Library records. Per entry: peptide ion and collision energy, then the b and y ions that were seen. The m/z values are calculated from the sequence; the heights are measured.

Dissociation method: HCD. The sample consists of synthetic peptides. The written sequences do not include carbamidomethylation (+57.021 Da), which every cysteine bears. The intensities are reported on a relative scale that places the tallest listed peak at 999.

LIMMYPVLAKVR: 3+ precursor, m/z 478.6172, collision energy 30
175.119	60	y1
227.175	350	b2
274.187	30	y2
293.705	20	y5^2
343.240	30	y6^2
358.216	30	b3
391.766	919	y7^2
402.282	60	y3
473.298	659	y8^2
538.818	150	y9^2
586.404	280	y5
604.338	250	y10^2
652.320	10	b5
660.880	60	y11^2
685.472	120	y6
782.525	999	y7
945.588	210	y8
1076.629	70	y9

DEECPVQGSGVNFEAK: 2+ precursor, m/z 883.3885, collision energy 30
147.113	90	y1
218.150	200	y2
245.077	659	b2
347.193	120	y3
374.119	729	b3
494.261	130	y4
518.757	40	y10^2
534.150	310	b4
568.291	20	y11^2
608.304	360	y5
616.817	430	y12^2
631.203	70	b5
696.832	380	y13^2
707.372	60	y6
730.271	100	b6
764.394	190	y7
851.426	200	y8
858.330	60	b7
908.447	989	y9
915.351	30	b8
1036.506	400	y10
1135.574	110	y11
1158.473	20	b11
1232.627	999	y12
1392.658	60	y13

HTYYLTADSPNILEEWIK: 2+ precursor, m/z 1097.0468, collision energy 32
147.113	130	y1
239.114	999	b2
260.197	190	y2
402.177	260	b3
446.276	210	y3
565.241	370	b4
575.319	220	y4
678.325	330	b5
688.828	210	b12^2
704.361	200	y5
745.370	90	b13^2
779.372	140	b6
809.891	40	b14^2
817.445	220	y6
850.409	130	b7
874.412	20	b15^2
930.529	50	y7
965.436	280	b8
967.452	20	b16^2
1044.572	20	y8
1052.468	270	b9
1141.625	360	y9
1228.657	470	y10
1263.564	190	b11
1343.684	280	y11
1376.648	200	b12
1414.721	300	y12
1489.732	80	b13
1515.769	529	y13
1618.775	80	b14
1628.853	250	y14
1747.817	180	b15
1791.916	200	y15
1933.897	30	b16
1954.980	240	y16

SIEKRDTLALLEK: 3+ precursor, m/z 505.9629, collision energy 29
147.113	579	y1
201.123	280	b2
276.155	120	y2
365.198	130	b6^2
389.239	90	y3
472.264	100	b8^2
502.324	120	y4
507.783	220	b9^2
529.814	80	y9^2
564.325	689	b10^2
573.361	210	y5
593.861	430	y10^2
620.867	200	b11^2
658.383	999	y11^2
787.492	80	y7

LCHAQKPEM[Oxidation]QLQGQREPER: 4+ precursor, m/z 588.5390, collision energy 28
175.119	50	y1
274.122	160	b2
401.214	30	y3
411.181	90	b3
418.216	10	b7^2
436.223	20	y7^2
482.218	30	b4
482.737	20	b8^2
500.252	40	y8^2
530.257	10	y4
538.595	130	y13^3
556.255	50	b9^2
556.794	30	y9^2
581.293	70	y14^3
610.277	40	b5
620.823	50	y10^2
623.979	40	y15^3
647.658	350	y16^3
650.981	40	b16^3
676.826	20	b11^2
693.345	999	y17^3
694.341	60	y11^2
726.346	40	b18^3
738.372	20	b6
746.688	80	y18^3
758.862	30	y12^2
807.389	280	y13^2
871.438	50	y7
935.465	60	y15^2
970.984	20	y16^2

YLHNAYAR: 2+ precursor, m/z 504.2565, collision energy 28
175.119	20	y1
246.156	10	y2
277.155	40	b2
366.183	999	y6^2
409.219	30	y3
414.214	130	b3
422.725	170	y7^2
480.257	90	y4
528.257	20	b4
594.299	320	y5
599.294	10	b5
731.358	300	y6
844.442	20	y7